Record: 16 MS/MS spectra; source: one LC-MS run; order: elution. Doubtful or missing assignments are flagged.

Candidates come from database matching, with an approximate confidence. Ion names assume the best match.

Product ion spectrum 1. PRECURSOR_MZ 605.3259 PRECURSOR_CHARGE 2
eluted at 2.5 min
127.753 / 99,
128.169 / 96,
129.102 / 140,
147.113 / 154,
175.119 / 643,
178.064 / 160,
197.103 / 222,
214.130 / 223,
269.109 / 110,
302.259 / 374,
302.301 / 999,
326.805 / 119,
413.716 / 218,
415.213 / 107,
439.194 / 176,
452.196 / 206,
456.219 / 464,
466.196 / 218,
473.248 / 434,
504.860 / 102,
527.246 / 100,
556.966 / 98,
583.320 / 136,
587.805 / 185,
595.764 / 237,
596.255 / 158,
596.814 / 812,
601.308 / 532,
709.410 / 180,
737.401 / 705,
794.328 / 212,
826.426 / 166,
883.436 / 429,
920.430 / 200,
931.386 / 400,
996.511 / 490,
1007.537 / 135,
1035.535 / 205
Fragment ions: precursor-NH3++ at 596.814, b_8 at 737.401, y_1 at 175.119, y_6 at 601.308, y_10 at 996.511, y_4-NH3 at 456.219, y_4 at 473.248, y_9 at 883.436, b_2 at 214.130, b_2-NH3 at 197.103, y_8++ at 413.716, b_11 at 1035.535, a_8 at 709.410, y_8 at 826.426, a_11 at 1007.537
Interpretation: GRLGPQGAP(ox)GQR (0.70); none of these (0.30)

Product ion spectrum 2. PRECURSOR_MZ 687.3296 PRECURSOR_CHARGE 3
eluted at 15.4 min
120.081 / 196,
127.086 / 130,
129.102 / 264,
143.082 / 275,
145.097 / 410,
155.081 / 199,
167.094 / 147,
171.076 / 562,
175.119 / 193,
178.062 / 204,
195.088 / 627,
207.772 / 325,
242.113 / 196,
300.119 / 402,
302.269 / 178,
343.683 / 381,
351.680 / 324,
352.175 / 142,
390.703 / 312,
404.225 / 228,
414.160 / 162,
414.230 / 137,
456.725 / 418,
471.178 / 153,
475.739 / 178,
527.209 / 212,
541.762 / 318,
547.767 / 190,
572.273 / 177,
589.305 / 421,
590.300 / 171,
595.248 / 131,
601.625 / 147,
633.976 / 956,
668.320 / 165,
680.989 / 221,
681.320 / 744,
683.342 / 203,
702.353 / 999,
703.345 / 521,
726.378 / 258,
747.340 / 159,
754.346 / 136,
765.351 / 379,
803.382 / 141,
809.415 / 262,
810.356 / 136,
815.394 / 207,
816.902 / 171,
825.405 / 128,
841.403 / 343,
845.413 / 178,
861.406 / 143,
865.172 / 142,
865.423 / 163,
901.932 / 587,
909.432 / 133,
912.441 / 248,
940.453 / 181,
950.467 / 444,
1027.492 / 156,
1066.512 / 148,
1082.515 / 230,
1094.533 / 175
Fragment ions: no ion series assigned
Interpretation: unidentified

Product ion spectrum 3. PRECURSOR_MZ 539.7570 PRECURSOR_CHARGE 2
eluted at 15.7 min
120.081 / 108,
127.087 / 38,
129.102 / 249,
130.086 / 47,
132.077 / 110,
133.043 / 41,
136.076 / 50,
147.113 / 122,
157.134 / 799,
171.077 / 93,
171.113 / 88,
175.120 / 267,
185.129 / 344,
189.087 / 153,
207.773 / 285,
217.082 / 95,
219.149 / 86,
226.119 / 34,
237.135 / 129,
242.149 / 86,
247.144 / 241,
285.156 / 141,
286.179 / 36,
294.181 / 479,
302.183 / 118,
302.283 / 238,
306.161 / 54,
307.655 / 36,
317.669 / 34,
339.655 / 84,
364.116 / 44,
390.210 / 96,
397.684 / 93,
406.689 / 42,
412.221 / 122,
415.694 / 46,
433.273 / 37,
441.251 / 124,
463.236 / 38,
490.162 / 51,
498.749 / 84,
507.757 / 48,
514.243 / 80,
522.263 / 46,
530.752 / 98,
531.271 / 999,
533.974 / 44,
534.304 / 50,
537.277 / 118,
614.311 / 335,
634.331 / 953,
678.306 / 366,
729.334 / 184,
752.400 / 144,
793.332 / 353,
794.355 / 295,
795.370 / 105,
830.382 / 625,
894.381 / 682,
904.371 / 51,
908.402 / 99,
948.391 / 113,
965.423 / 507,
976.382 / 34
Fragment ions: y_5 at 634.331, y_8 at 965.423, y_6 at 794.355, y_1 at 175.120, b_3 at 285.156, y_4 at 537.277, y_8-NH3 at 948.391, imm(F) at 120.081, y_7 at 908.402, precursor-H2O++ at 530.752, y_3 at 390.210, y_6++ at 397.684, b_2 at 171.113, imm(C(cam)) at 133.043, y_5++ at 317.669
Interpretation: IGNC(cam)PFSQR (0.90)
Elemental formula: C45H71N15O14S | Backbone bonds with an ion: 7 of 8

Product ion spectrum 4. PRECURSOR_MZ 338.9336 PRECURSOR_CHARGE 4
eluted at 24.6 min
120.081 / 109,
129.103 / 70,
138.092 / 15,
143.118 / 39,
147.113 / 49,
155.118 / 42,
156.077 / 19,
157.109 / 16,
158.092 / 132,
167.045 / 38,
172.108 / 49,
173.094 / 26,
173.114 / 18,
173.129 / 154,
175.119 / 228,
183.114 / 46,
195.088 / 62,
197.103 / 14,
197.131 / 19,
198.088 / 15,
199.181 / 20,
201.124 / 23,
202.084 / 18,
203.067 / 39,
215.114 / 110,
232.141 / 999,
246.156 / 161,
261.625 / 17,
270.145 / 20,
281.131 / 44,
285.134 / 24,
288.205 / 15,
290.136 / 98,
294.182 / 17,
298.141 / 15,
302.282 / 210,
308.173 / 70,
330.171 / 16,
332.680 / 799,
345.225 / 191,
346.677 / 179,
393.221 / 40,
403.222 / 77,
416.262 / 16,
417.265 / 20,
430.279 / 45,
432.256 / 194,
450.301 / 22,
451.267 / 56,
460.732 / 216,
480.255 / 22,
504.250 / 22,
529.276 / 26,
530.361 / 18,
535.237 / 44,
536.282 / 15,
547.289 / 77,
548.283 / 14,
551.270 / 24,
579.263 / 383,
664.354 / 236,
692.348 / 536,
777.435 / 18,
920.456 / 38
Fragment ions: no ion series assigned
Interpretation: no reliable match

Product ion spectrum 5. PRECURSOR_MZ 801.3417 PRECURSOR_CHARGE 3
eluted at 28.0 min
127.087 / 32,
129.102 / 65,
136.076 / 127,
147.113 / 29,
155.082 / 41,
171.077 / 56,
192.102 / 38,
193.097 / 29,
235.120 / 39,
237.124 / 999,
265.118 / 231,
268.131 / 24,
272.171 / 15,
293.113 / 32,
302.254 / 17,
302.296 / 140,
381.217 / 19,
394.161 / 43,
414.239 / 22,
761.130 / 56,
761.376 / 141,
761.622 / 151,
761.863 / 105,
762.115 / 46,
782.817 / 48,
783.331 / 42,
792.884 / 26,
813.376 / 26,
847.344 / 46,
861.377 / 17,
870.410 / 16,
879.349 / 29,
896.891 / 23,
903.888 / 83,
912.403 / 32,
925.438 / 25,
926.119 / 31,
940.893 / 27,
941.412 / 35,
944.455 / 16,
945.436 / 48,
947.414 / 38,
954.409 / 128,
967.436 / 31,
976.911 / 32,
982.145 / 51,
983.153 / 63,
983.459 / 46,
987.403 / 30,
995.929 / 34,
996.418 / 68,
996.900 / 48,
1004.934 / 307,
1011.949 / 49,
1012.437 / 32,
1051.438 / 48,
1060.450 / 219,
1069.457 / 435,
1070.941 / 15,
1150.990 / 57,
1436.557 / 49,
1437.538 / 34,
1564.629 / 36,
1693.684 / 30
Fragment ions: b_17++ at 954.409, imm(Y) at 136.076, y_1-H2O at 129.102, y_20++ at 1150.990, y_14++ at 783.331, y_1 at 147.113
Interpretation: TEC(cam)VSLFHGGKSHYSC(cam)GGC(cam)MK (0.10); DLAEMQ(deam)EWMTQAEEEYLER (0.10); DLAEMQEWMTQ(deam)AEEEYLER (0.10); none of these (0.70)

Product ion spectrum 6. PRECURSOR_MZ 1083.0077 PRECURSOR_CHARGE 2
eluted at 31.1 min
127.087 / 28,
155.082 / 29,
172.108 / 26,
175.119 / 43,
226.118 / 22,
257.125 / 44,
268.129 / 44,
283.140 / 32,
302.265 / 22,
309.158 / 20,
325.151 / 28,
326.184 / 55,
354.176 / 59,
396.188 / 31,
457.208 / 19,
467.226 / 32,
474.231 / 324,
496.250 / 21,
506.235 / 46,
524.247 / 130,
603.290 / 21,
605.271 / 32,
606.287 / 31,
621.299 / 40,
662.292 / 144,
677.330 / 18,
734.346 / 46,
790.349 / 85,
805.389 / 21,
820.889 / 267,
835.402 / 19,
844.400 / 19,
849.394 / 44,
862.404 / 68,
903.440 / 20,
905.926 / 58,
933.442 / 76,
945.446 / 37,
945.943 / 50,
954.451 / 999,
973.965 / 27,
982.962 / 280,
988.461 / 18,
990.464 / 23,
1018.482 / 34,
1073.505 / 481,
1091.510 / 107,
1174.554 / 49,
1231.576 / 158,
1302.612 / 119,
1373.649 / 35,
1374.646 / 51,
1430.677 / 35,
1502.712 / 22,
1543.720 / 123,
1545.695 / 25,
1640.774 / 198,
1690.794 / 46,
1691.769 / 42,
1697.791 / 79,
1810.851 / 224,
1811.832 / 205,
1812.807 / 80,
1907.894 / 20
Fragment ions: y_4 at 474.231, y_6 at 662.292, y_7 at 790.349, y_1 at 175.119, b_19 at 1691.769, y_5 at 605.271, y_8 at 903.440, y_4-NH3 at 457.208
Interpretation: SPGPSGTPGDTGPPGLQGMP(ox)GER (0.60); none of these (0.40)

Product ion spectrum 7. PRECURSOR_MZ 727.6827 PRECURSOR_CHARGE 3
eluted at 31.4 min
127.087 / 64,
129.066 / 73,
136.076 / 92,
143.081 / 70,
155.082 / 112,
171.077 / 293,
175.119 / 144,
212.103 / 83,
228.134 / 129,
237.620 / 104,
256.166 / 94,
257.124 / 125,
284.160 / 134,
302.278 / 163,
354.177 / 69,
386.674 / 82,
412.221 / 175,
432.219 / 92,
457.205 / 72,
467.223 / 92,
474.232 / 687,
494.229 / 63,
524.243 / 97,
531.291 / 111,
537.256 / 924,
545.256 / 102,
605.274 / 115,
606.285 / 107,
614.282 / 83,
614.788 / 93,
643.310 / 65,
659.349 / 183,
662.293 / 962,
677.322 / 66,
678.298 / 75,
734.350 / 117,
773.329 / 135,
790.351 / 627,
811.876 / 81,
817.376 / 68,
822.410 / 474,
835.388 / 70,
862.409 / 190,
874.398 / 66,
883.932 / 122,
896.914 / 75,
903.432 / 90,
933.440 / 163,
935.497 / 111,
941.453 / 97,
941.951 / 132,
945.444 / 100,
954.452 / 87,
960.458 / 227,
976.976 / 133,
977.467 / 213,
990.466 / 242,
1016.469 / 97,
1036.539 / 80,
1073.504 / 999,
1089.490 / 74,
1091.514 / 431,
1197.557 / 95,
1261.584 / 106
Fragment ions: y_6 at 822.410, y_5 at 659.349, y_1 at 175.119, y_16++ at 976.976, y_15++ isotope at 941.951, b_3 at 228.134, y_14++ at 883.932, y_7 at 935.497, y_4 at 531.291, y_15++ at 941.453, b_10 at 1016.469, b_12-H2O++ isotope at 614.788, imm(Y) at 136.076, y_3 at 432.219, b_12-H2O++ at 614.282, y_8 at 1036.539, b_2 at 129.066
Interpretation: GAVADTRDTEQTLYQVQER at M+1 (0.45); GAVADTRDTEQ(deam)TLYQVQER (0.20); none of these (0.35)

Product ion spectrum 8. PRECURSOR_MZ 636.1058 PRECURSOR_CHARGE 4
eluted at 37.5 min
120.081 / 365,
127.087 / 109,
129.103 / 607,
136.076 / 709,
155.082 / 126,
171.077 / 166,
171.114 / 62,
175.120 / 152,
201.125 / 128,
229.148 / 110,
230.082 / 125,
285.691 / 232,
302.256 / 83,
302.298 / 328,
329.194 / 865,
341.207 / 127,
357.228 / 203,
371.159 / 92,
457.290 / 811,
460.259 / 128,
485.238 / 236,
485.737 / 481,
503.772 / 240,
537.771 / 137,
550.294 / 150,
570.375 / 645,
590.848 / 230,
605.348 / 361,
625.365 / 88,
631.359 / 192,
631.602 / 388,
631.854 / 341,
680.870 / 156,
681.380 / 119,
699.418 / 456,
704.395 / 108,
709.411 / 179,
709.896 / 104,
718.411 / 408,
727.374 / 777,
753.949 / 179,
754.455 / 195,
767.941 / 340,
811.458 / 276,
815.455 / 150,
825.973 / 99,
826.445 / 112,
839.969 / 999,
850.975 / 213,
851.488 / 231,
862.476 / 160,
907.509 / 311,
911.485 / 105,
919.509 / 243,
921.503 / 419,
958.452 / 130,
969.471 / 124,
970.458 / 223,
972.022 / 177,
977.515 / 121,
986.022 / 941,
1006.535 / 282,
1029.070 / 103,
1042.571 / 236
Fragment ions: b_17++ at 839.969, b_19++ at 986.022, y_3 at 329.194, y_4 at 457.290, b_7 at 727.374, imm(Y) at 136.076, y_5 at 570.375, y_6 at 699.418, b_18++ at 921.503, b_14++ at 718.411, precursor-NH3++++ at 631.602, y_17+++ at 605.348, precursor-NH3++++ isotope at 631.854, b_15++ at 767.941, y_17++ at 907.509, y_9 at 1006.535, b_16++ at 811.458, y_8 at 919.509, y_9++ at 503.772, b_20++ at 1042.571, y_5++ at 285.691, b_11++ at 590.848, y_16++ at 850.975, b_3 at 357.228, precursor-H2O++++ at 631.359, b_14-H2O++ at 709.411, y_7 at 862.476, y_13++ at 680.870, y_1 at 175.120, y_15++ at 815.455, int. TV at 201.125, y_8++ at 460.259, y_6-H2O++ at 341.207, int. PG at 155.082, b_19-NH3++ at 977.515, y_4++ at 229.148, int. PG-CO at 127.087, b_9 at 911.485, b_14-NH3++ at 709.896, int. PTGD at 371.159
Interpretation: RTVPTGDLALRPGTVSGYEIKGPR at M+1 (0.99)
Elemental formula: C111H186N34O34 | Backbone bonds with an ion: 14 of 23 | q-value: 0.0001 | Protein's organism: Homo sapiens

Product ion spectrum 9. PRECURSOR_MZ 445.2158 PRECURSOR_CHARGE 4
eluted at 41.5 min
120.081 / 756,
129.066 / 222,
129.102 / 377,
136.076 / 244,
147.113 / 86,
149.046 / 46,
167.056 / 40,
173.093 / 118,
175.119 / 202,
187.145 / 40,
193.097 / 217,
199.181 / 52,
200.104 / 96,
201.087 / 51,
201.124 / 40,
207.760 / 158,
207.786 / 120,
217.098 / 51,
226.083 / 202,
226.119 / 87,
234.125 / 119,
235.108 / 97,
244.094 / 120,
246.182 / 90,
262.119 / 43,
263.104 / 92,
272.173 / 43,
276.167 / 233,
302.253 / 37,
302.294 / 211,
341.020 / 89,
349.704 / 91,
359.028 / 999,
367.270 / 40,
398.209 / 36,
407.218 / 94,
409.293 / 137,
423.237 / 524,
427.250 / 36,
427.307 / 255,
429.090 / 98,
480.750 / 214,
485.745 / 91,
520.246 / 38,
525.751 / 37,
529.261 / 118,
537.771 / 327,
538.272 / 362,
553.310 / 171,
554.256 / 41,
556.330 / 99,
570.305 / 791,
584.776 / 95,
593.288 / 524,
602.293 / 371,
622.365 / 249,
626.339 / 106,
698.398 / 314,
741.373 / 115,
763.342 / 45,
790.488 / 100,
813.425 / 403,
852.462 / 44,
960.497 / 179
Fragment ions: y_4 at 570.305, imm(F) at 120.081, y_3 at 423.237, y_6 at 813.425, y_8++ at 538.272, y_5 at 698.398, y_2 at 276.167, y_7++ at 480.750, y_1 at 175.119, y_7 at 960.497, y_8-H2O++ at 529.261, y_6++ at 407.218, y_5++ at 349.704, y_6-H2O++ at 398.209
Interpretation: VC(cam)GKGAEN(deam)FDKFFTR at M+1 (0.50); VC(cam)GKGAENFDKFFTR at M+2 (0.40)
Protein's organism: Homo sapiens

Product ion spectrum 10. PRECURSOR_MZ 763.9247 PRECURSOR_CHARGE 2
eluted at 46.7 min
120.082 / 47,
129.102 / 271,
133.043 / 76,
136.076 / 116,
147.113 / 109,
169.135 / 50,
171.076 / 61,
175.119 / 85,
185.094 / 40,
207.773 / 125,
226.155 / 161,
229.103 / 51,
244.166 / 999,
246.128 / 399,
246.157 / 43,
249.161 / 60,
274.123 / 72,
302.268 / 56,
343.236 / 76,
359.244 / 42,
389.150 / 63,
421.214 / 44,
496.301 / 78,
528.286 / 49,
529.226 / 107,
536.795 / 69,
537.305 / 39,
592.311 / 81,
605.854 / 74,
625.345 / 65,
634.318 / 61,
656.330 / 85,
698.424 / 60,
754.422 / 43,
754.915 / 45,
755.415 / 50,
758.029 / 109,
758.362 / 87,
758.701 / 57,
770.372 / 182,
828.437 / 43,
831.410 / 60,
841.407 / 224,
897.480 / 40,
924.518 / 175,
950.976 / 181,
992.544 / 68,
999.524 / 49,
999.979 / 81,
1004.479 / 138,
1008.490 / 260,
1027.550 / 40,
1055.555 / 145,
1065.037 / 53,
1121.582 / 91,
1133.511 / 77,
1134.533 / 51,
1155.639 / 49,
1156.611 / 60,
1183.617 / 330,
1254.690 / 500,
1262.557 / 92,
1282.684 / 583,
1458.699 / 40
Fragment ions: y_2 at 244.166, b_11 at 1282.684, a_11 at 1254.690, b_10 at 1183.617, y_1-H2O at 129.102, b_8 at 924.518, y_2-H2O at 226.155, b_9 at 1055.555, y_1 at 147.113, b_10++ at 592.311, y_3 at 343.236, y_10++ at 605.854, int. EMQ at 389.150, b_6 at 698.424, precursor-NH3++ isotope at 755.415, b_9++ at 528.286, precursor-NH3++ at 754.915, precursor-H2O++ at 754.422, y_7 at 828.437
Interpretation: VSEIRLPEMQVPK at M+1 (0.99)
Elemental formula: C67H116N18O20S | Backbone bonds with an ion: 7 of 12 | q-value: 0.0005 | Protein's organism: Homo sapiens

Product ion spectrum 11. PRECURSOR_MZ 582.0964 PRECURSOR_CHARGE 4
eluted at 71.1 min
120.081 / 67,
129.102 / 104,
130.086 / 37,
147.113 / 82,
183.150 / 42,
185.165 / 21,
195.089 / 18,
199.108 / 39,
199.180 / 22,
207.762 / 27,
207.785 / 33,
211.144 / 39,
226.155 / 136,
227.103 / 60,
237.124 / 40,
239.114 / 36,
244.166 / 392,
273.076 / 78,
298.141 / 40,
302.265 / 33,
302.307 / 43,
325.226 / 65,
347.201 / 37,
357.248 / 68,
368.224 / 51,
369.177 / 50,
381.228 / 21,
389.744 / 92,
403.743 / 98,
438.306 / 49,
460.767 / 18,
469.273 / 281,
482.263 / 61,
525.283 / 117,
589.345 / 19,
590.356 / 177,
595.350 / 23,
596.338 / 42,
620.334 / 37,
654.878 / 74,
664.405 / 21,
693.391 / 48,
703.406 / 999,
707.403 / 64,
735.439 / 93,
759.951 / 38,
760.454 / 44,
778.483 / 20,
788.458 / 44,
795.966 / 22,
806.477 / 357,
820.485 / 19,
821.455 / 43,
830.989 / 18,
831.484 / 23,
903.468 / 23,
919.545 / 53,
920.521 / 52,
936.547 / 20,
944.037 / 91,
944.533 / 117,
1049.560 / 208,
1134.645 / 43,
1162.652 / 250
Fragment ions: y_12++ at 703.406, y_2 at 244.166, b_8 at 806.477, y_12+++ at 469.273, y_10++ at 590.356, y_2-H2O at 226.155, y_17++ isotope at 944.533, y_1-H2O at 129.102, b_8++ at 403.743, b_7 at 735.439, y_17++ at 944.037, y_1 at 147.113, y_11++ at 654.878, y_3 at 357.248, int. PKV at 325.226, int. PEAAL at 482.263, int. PE at 227.103, b_7++ at 368.224, int. PEAA at 369.177, b_4 at 438.306, y_13++ isotope at 760.454, b_8-H2O at 788.458, a_2 at 183.150, int. PEA at 298.141, b_2 at 211.144, int. PE-CO at 199.108, y_13++ at 759.951, y_1-NH3 at 130.086, y_15++ isotope at 831.484, b_6 at 664.405, a_8 at 778.483, y_15++ at 830.989
Interpretation: LPKVPEAALPEVRLPEVELPK at M+1 (0.99)
Elemental formula: C108H182N26O30 | Backbone bonds with an ion: 11 of 20 | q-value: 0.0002 | Protein's organism: Homo sapiens

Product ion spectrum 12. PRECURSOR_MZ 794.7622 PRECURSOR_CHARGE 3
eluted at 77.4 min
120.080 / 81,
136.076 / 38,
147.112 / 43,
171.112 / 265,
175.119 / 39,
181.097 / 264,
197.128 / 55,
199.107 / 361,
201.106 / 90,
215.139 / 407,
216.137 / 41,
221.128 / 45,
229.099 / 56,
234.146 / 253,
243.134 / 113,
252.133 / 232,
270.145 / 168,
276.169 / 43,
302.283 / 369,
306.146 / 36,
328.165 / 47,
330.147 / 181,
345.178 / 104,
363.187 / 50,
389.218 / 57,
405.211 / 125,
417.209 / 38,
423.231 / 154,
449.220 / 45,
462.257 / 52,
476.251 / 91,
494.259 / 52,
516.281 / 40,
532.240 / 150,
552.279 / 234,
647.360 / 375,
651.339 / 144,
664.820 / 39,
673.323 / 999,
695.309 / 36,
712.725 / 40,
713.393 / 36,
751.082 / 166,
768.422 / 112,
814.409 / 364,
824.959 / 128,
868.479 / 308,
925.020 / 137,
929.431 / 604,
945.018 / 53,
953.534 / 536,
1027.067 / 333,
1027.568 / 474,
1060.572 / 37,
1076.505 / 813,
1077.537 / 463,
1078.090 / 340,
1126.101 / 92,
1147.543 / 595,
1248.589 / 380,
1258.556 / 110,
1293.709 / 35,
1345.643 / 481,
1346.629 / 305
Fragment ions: y_18++ at 953.534, y_19++ isotope at 1027.568, y_12++ at 647.360, y_19++ at 1027.067, y_16++ at 868.479, y_2 at 234.146, b_3 at 330.147, y_21+++ at 751.082, y_17++ at 925.020, y_15++ at 824.959, int. FGLS at 405.211, y_14++ at 768.422, y_3-H2O at 345.178, a_2 at 201.106, imm(F) at 120.080, b_2 at 229.099, y_18-NH3++ at 945.018, y_4 at 462.257, y_3 at 363.187, y_1 at 147.112, y_2-H2O at 216.137, int. PTFGL at 516.281, int. TFG at 306.146, y_12 at 1293.709
Interpretation: MPTFGLSLLEPR(me)PAAPEVVESK (0.50); MPTFGLSLLEPRPAAPE(me)VVESK (0.35); none of these (0.15)
Protein's organism: Homo sapiens

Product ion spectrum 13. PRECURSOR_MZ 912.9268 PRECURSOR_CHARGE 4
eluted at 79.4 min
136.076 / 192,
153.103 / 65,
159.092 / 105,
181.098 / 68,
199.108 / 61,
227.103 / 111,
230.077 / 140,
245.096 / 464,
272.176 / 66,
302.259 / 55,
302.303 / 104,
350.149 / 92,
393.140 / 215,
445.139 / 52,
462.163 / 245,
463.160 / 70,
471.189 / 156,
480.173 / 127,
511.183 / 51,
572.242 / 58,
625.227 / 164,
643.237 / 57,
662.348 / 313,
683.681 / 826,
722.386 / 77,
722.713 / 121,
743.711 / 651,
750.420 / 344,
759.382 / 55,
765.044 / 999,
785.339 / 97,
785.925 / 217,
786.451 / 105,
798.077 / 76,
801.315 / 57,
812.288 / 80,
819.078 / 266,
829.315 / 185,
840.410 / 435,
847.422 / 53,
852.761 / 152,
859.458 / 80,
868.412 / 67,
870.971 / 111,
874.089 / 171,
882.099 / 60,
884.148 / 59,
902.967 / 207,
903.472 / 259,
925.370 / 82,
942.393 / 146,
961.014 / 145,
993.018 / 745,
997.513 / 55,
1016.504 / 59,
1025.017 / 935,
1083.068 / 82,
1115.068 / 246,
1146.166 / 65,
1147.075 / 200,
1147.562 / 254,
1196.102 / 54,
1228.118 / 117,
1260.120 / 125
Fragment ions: y_20+++ at 765.044, y_18++ at 1025.017, y_18+++ at 683.681, y_18-CH4SO++ at 993.018, int. PM(ox) at 245.096, y_22+++ at 840.410, y_13++ at 750.420, y_16++ isotope at 903.472, y_20-CH4SO++ at 1115.068, b_4-H2O at 462.163, b_3 at 393.140, y_16++ at 902.967, y_20++ at 1147.075, imm(Y) at 136.076, b_6 at 829.315, y_23+++ at 874.089, b_5-H2O at 625.227, int. PEPM(ox) at 471.189, b_7 at 942.393, b_2 at 230.077, b_4 at 480.173, y_22++ at 1260.120, y_22-CH4SO++ at 1228.118, int. PE at 227.103, y_16-CH4SO++ at 870.971, imm(W) at 159.092, int. YW at 350.149, b_7-NH3 at 925.370, y_15++ at 859.458, b_6-NH3 at 812.288, int. TP-H2O at 181.098, int. TP at 199.108, y_18-NH3++ at 1016.504, a_6 at 801.315, b_5 at 643.237
Interpretation: NDYSYWLSTPEPM(ox)PM(ox)SM(ox)APITGENIRPFISR (0.15); NDYSYWLSTPEPM(ox)P(ox)MSM(ox)APITGENIRPFISR (0.10); NDYSYWLSTPEP(ox)MPM(ox)SM(ox)APITGENIRPFISR (0.05); none of these (0.70)

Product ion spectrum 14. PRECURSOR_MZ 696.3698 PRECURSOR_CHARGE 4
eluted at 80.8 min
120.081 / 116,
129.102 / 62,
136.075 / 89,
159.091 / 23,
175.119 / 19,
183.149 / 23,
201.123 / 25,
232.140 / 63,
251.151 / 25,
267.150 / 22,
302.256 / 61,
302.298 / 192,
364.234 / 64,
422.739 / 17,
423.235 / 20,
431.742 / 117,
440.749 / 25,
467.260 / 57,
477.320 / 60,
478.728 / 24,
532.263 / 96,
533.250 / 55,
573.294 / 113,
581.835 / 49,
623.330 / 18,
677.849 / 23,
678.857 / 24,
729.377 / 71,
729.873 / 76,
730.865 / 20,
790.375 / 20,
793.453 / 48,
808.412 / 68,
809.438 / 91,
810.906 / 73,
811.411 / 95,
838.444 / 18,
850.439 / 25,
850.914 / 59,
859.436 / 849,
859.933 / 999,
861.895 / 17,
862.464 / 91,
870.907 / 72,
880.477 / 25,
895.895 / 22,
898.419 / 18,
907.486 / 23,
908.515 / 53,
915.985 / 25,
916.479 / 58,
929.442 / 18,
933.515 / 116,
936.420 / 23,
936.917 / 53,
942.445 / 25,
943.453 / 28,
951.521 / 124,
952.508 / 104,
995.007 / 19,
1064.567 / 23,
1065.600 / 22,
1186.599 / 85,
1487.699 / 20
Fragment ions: y_14++ at 859.933, b_9 at 951.521, b_8-H2O++ at 431.742, b_9-H2O at 933.515, y_13++ at 811.411, b_8-H2O at 862.464, imm(Y) at 136.075, y_12++ at 729.873, b_3 at 364.234, y_2 at 232.140, b_4 at 477.320, y_14-H2O++ at 850.914, y_15++ at 916.479, b_9-H2O++ at 467.260, y_4 at 533.250, b_7 at 793.453, b_8++ at 440.749, b_2 at 251.151, b_8 at 880.477, int. IS at 201.123, imm(W) at 159.091, y_1 at 175.119
Interpretation: IHLISTQSAIPYALRVELEDWN(deam)GR (0.60); IHLISTQSAIPYALRVELEDWNGR at M+1 (0.30); none of these (0.10)
Protein's organism: Homo sapiens

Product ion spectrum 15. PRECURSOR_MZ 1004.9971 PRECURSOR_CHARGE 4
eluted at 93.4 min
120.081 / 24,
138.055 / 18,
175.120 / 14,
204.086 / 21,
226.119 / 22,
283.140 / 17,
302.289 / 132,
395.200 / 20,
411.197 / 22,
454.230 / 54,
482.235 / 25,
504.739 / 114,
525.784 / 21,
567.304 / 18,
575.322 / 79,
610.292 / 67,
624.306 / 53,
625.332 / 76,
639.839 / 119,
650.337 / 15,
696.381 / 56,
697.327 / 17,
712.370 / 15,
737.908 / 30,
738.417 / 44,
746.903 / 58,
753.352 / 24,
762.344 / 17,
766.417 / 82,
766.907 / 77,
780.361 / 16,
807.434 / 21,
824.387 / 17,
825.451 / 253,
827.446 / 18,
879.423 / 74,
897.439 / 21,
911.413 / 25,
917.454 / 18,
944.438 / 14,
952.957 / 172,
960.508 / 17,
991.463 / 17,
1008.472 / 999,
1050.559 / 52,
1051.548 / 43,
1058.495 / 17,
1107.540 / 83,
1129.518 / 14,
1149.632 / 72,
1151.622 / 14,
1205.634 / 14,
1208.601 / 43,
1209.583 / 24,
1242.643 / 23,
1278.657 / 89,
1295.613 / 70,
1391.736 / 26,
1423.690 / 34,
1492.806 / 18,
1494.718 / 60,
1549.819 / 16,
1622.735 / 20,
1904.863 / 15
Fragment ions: y_10 at 1008.472, b_8 at 825.451, y_19++ at 952.957, y_10++ at 504.739, b_12 at 1278.657, y_11 at 1107.540, b_6 at 625.332, b_11 at 1149.632, y_13 at 1295.613, int. PGQQAQ at 610.292, y_15 at 1494.718, int. PQVE at 454.230, y_6 at 624.306, b_10 at 1050.559, y_12 at 1208.601, y_14 at 1423.690, b_13 at 1391.736, int. PGQQA at 482.235, y_9 at 911.413, imm(F) at 120.081, y_7 at 753.352, int. PGQQ at 411.197, int. PQ at 226.119, b_8-H2O at 807.434, y_3 at 395.200, b_14 at 1492.806, int. PGQ at 283.140, y_22-H2O++ at 1058.495, y_8 at 824.387, y_10-NH3 at 991.463, b_15 at 1549.819, b_7 at 712.370, y_19-NH3++ at 944.438, y_1 at 175.120
Interpretation: M(ox)PPLGISLPQVELTGFGEAGTPGQQAQSTVPSAEGTAGYR at M+1 (0.70); MPP(ox)LGISLPQVELTGFGEAGTPGQQAQSTVPSAEGTAGYR at M+1 (0.15); MP(ox)PLGISLPQVELTGFGEAGTPGQQAQSTVPSAEGTAGYR at M+1 (0.15)
Protein's organism: Homo sapiens

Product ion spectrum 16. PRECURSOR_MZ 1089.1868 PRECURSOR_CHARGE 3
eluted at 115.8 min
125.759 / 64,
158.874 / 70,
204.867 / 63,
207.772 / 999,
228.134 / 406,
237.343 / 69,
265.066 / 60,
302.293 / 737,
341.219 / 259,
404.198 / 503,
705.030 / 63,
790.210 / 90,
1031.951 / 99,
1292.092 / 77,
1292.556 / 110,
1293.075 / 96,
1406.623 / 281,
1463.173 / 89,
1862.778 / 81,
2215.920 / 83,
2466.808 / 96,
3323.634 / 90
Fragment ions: y_3 at 404.198, b_2 at 228.134, y_24++ at 1406.623, b_3 at 341.219, y_22++ at 1292.556, y_25++ at 1463.173
Interpretation: LNLLDLDYELAEQLDN(deam)IAEKAC(cam)C(cam)GVPC(cam)K (0.35); LNLLDLDYELAEQ(deam)LDNIAEKAC(cam)C(cam)GVPC(cam)K (0.15); none of these (0.50)

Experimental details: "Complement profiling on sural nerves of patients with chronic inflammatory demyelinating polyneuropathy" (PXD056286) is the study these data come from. Source species: Homo sapiens. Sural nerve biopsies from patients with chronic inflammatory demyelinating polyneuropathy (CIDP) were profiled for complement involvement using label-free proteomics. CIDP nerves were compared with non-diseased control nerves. Experimental condition: material: sural nerve. Proteins were cut into peptides with trypsin. How were the spectra acquired? On Q Exactive HF, using HCD.